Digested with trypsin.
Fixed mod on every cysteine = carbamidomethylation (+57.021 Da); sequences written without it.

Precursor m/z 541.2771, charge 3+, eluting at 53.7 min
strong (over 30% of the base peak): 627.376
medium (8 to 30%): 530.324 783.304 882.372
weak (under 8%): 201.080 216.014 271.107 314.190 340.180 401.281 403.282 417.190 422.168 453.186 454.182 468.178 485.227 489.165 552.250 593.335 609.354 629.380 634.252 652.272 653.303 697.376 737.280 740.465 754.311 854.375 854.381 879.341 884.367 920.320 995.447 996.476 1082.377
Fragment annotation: y3 +LIR (401.281), y4 +E (530.324), y5 +P (627.376), y5^2 (314.190), y6 +I (740.465), b4 (468.178), b6 +PS (652.272), b7 +M (783.304), b8 +V (882.372), b9 +I (995.447), y5-18 (609.354), b6-18 (634.252), a8 (854.375), int IPE (340.180), int HPSM (453.186)
Suggested sequence: NDTHPSMVIPELIR
Est. probability: 0.99
Modifications: none; Theoretical neutral mass: 1620.8294 Da; Explained intensity: 81%; Bond coverage: 7 of 13; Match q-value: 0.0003; Specificity: one end was not made by the enzyme; Order taken from the database: N1-H4, P5-S6, L12-R14